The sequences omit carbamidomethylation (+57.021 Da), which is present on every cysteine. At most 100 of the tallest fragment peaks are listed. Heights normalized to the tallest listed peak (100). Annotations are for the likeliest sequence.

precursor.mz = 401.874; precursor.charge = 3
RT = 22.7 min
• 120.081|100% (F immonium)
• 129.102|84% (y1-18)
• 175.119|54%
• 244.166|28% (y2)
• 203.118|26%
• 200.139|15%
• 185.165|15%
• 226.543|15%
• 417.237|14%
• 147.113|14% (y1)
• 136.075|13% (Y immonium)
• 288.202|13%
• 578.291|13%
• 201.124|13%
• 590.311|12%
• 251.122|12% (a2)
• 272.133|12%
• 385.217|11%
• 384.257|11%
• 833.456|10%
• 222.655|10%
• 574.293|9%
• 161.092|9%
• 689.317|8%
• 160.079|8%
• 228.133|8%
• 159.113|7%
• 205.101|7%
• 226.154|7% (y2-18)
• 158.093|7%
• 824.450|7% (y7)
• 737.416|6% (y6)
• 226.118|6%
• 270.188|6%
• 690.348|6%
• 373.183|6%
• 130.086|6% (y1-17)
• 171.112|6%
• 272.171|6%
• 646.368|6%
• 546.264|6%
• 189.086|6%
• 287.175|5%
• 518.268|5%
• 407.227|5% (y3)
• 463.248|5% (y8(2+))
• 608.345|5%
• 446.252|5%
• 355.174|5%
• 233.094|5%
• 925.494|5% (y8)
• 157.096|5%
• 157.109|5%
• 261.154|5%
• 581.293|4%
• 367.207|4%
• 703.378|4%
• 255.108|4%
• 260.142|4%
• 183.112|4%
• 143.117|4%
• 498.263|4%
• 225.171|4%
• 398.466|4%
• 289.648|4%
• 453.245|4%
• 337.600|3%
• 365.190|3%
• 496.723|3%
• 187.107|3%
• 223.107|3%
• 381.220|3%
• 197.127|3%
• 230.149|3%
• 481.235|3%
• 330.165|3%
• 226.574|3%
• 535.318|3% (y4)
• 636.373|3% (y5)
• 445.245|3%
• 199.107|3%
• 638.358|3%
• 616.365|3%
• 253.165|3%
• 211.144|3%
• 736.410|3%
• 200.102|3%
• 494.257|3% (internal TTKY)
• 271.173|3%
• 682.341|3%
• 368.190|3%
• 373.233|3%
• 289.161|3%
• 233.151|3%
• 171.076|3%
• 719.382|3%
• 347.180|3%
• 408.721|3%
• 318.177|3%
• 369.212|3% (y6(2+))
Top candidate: FMTSTTKYPK
Confidence: 0.99
Mods: none
Chemical formula: C55H86N12O16S
Calculated monoisotopic mass: 1202.6005 Da
Bond coverage: 8 of 9
Source protein: ABC-type sugar transport system, periplasmic component (Ferpe_0452, H9UAP9)
Location: 307-316
Taxon: Fervidobacterium pennivorans
Neutral mass: 1202.600 Da
Cleavage: one end was not made by the enzyme

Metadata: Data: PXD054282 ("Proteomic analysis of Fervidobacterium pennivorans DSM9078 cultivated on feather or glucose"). Sample source (organism): Fervidobacterium pennivorans DSM 9078. The sample: strain: DSM 9078; genome: CP003260. The protein sample was treated with trypsin for digestion. Tandem mass spectra were obtained on Orbitrap Exploris 480.